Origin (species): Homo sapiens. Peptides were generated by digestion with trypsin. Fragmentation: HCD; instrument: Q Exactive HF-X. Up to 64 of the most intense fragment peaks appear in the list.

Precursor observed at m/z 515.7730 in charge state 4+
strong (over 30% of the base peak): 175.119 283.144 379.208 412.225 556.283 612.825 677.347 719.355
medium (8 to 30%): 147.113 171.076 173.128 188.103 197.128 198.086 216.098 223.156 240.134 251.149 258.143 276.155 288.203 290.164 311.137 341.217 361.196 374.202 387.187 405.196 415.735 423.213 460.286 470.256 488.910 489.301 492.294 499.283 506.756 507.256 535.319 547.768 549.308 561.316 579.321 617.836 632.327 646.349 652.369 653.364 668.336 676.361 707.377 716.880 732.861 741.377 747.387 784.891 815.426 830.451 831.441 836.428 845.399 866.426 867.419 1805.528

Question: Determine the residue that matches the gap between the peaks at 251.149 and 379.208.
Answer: A residue mass of 128.059, that of glutamine (Q), matches the observed gap of 128.059.

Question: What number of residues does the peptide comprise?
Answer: Number of residues: 18.

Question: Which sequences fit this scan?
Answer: HLQISQEIGDRHGELTAR (high)

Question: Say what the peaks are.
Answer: y10^2 at 556.28, y11^2 at 612.83, y12^2 at 677.35, y1 at 175.12, b3 at 379.21, b4 at 492.29, b2 at 251.15, b3-H2O at 361.20, internal SQ at 216.10, internal SQ-CO at 188.10, y13^2 at 741.38, y8^2 at 470.26, b7 at 836.43, b5-H2O at 561.32, y13-NH3^2 at 732.86, y14^2 at 784.89, y12-H2O^2 at 668.34, a2 at 223.16, internal SQ-H2O at 198.09, b5^2 at 290.16, y4 at 460.29, b6 at 707.38, y10-NH3^2 at 547.77, b5 at 579.32, y6 at 646.35
Probably mixed in: YFSNIEEK [z=2] - y1 at 147.11, y2 at 276.16, b2 at 311.14, y3 at 405.20, y5 at 632.33, y6 at 719.36, y7 at 866.43